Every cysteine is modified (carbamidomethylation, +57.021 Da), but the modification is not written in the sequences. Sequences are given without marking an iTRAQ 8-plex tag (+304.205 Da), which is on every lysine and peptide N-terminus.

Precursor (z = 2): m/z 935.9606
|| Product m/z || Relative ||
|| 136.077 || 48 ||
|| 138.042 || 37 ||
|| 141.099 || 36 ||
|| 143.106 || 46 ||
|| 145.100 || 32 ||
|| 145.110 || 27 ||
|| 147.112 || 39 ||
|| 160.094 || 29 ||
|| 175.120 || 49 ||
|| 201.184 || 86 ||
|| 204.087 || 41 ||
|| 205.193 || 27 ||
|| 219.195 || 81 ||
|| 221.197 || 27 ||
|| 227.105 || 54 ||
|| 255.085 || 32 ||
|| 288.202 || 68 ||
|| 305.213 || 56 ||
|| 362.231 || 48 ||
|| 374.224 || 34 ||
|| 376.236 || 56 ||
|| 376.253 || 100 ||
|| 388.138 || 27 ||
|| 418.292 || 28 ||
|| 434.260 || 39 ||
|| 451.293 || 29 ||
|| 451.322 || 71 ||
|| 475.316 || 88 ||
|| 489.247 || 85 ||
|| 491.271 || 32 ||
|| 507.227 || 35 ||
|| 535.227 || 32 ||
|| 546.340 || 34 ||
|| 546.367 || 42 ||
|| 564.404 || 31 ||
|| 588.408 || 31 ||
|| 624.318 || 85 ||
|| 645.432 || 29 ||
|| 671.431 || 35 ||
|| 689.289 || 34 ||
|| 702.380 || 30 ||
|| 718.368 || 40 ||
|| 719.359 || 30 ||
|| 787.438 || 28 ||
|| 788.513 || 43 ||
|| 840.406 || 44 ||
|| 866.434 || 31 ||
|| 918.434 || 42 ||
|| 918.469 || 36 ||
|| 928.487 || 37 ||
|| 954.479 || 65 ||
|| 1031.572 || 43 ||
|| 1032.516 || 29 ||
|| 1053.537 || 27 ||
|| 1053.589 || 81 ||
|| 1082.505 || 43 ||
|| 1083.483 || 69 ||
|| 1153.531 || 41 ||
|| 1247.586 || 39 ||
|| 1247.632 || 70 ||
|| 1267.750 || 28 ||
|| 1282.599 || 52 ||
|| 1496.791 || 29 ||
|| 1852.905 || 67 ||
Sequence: GFDTDIAEEATEIR
Probability correct: 99%
Precursor mass error: -10.5 ppm
Explained intensity: 19%
Cleavages seen: 8 of 13
Interpreted peaks:
- y1, 175.120
- y2, 288.202
- cleaved tag, 305.213
- b1, 362.231
- b3, 624.318
- y6, 718.368
- b5, 840.406
- y8, 918.469
- y11, 1247.632
- b9, 1282.599

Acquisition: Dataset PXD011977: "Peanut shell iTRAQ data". Organism of origin: Arachis hypogaea. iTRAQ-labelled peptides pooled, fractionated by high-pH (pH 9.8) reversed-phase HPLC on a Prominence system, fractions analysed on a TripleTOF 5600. Conditions of this sample: run type: fraction series; material: shell; extract: high-pH reversed-phase peptide fraction; itraq channels: mixed treatment conditions. The proteins were cleaved with trypsin. The instrument used was TripleTOF 5600.